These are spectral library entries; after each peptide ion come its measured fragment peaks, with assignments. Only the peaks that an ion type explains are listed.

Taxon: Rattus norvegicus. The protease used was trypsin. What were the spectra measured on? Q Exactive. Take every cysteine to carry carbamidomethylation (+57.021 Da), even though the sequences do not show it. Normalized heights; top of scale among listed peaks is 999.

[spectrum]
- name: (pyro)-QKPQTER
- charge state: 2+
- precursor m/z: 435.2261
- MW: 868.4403
# mz  rel_int  ion
158.092  176  y1-NH3+
175.118  890  y1+
222.124  330  b2-H2O+
226.118  360  internal PQ
240.135  999  b2+
304.160  132  y2+
307.150  187  y5-NH3++
315.662  802  y5++
405.207  690  y3+
515.258  125  y4-H2O+
533.271  647  y4+
613.294  118  y5-NH3+
Match confidence: 99%

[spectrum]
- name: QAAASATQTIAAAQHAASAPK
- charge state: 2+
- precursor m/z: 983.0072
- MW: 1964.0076
# mz  rel_int  ion
129.102  258  y1-H2O+
200.103  622  b2+
244.164  999  y2+
254.114  435  b3-NH3+
271.139  716  b3+
324.168  294  b4-H2O+
325.149  463  b4-NH3+
342.177  310  b4+
402.240  213  y4+
411.201  349  b5-H2O+
429.206  243  b5+
473.273  268  y5+
482.239  220  b6-H2O+
544.307  256  y6+
583.281  202  b7-H2O+
681.363  451  y7+
880.464  480  y9+
951.489  518  y10+
974.507  261  precursor-NH3++
1022.534  943  y11+
1135.635  473  y12+
1236.681  553  y13+
1465.801  322  y15+
1466.809  375  y15+ isotope
Match confidence: 99%